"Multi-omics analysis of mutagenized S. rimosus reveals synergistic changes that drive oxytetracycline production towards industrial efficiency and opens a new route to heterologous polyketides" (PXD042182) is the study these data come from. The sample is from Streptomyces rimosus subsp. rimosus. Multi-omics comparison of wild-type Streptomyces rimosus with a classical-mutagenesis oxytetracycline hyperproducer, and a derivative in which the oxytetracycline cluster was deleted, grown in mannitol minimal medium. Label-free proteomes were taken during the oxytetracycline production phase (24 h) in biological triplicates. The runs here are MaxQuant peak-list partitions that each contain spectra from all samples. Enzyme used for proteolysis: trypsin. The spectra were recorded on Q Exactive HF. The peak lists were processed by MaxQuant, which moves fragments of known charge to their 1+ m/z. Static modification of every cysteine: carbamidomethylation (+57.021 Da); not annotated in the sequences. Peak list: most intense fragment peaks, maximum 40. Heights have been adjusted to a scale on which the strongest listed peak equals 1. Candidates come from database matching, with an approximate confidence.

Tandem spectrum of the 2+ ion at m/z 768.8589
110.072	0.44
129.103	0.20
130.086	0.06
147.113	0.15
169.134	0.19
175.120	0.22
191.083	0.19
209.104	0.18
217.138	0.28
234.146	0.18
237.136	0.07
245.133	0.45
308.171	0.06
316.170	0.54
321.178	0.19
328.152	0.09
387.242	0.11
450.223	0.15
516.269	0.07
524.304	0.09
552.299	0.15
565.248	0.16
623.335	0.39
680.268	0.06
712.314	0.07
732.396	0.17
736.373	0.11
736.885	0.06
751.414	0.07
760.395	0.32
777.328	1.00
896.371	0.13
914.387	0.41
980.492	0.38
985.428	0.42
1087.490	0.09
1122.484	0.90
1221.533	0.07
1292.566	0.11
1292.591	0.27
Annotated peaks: 147.113 (y1 +K) | 234.146 (y2 +S) | 321.178 (y3 +S) | 450.223 (y4 +E) | 565.248 (y5 +D) | 680.268 (y6 +D) | 777.328 (y7 +P) | 914.387 (y8 +H) | 985.428 (y9 +A) | 1122.484 (y10 +H) | 1292.591 (y12 +AV) | 712.314 (y13++ +M) | 245.133 (b2 +LM) | 316.170 (b3 +A) | 552.299 (b5 +VH) | 623.335 (b6 +A) | 760.395 (b7 +H) | 129.103 (y1-H2O) | 130.086 (y1-NH3) | 896.371 (y8-H2O) | 217.138 (a2) | 524.304 (a5) | 732.396 (a7) | 209.104 (int HA) | 237.136 (int VH) | 308.171 (int AVH) | 110.072 (immonium H)
Candidate: LMAVHAHPDDESSK
Estimated probability: 0.99
Could also be: none close
PTMs: none; Molecular formula: C64H101N19O23S; Protein: Mycothiol S-conjugate amidase (mca2, A0ABY3YZN6); Location: 7-20; Protein's organism: Streptomyces rimosus; Precursor neutral mass: 1535.703 Da